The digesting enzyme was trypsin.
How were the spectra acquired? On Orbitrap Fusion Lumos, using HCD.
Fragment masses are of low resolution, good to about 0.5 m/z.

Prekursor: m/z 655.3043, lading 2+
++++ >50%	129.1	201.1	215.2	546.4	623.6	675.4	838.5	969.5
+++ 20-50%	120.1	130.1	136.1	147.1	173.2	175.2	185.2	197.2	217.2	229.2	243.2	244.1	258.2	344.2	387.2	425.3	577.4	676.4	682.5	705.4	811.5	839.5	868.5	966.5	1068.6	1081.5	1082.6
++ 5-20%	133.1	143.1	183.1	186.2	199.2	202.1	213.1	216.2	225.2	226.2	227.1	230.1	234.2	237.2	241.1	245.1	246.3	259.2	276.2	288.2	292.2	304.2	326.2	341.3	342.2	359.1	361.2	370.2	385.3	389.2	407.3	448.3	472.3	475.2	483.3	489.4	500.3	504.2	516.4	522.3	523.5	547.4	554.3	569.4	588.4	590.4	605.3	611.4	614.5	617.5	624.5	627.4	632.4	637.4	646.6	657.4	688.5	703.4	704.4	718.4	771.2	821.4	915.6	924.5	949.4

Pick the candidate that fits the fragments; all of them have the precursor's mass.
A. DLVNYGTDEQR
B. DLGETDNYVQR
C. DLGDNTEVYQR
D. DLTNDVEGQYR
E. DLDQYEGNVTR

Choice E (DLDQYEGNVTR).

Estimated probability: 99%
Marked peaks:
a2: 201.1
y7: 838.5
y6: 675.4
y5: 546.4
b2: 229.2
y1: 175.2
y9: 1081.5
Y immonium: 136.1
y7+i: 839.5
y8: 966.5
b3: 344.2
y9+i: 1082.6
y6+i: 676.4
y2-H2O: 258.2
y2: 276.2
y8-NH3: 949.4
b7 or y7-NH3: 821.4
b4: 472.3
y5+i: 547.4
prec-H2O(2+): 646.6
y6-H2O: 657.4
y4: 489.4
b3-H2O: 326.2